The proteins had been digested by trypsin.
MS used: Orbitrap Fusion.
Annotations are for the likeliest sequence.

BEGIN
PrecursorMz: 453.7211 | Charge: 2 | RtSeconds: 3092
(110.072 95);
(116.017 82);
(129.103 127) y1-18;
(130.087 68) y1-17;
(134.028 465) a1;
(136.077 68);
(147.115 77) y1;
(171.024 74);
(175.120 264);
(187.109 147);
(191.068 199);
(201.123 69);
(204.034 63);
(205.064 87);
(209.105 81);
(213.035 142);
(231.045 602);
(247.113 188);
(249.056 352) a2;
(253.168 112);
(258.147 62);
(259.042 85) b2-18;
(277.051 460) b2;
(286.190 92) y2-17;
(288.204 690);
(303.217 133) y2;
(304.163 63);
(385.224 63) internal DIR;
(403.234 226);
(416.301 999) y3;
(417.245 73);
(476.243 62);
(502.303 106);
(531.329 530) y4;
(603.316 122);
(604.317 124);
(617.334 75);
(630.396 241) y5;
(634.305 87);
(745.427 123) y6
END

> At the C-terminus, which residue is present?
K, lysine.

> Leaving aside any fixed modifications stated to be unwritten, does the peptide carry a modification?
Yes. Modification list: carboxymethylation on C1.

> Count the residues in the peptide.
Number of residues: 7.

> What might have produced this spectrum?
- C(cm)DVDIRK (prob. 0.99)

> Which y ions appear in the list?
y1, y2, y3, y4, y5 and y6.

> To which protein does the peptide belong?
Actin, cytoplasmic 2 (ACTG1, P63261), residues 285 to 291 (not unique: other genes encoding it, 2).